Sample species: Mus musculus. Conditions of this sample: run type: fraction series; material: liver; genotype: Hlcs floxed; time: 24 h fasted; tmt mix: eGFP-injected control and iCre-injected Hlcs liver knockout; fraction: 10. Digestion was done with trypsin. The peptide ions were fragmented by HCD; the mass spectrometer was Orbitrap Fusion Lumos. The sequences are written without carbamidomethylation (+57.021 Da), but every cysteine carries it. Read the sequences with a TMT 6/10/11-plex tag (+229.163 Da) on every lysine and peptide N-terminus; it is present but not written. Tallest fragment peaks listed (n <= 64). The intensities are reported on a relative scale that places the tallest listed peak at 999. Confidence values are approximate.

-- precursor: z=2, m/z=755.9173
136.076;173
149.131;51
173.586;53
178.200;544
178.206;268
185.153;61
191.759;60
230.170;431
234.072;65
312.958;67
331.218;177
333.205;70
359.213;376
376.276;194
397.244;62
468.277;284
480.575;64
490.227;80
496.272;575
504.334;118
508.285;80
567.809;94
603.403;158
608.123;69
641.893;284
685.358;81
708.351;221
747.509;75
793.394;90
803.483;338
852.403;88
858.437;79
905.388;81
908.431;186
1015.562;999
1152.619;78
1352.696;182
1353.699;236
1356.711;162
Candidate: EHPDAEVQK (confident)
Modified residues: only the fixed ones
Elemental formula: C60[13C]8H109N15[15N]2O21
Error: +0.5 ppm
Matched intensity: 59%
Protein match: Thiopurine S-methyltransferase (Tpmt, O55060)
Protein's organism: Mus musculus
Stretches of unproven order: P3-D4, A5-E6
Assignments:
230.170  cleaved tag
331.218  a1
359.213  b1
376.276  y1
468.277  a2
496.272  b2
504.334  y2
508.285  y7²⁺
567.809  y8-H2O²⁺
603.403  y3
708.351  b4
803.483  y5
908.431  b6
1015.562  y7
1152.619  y8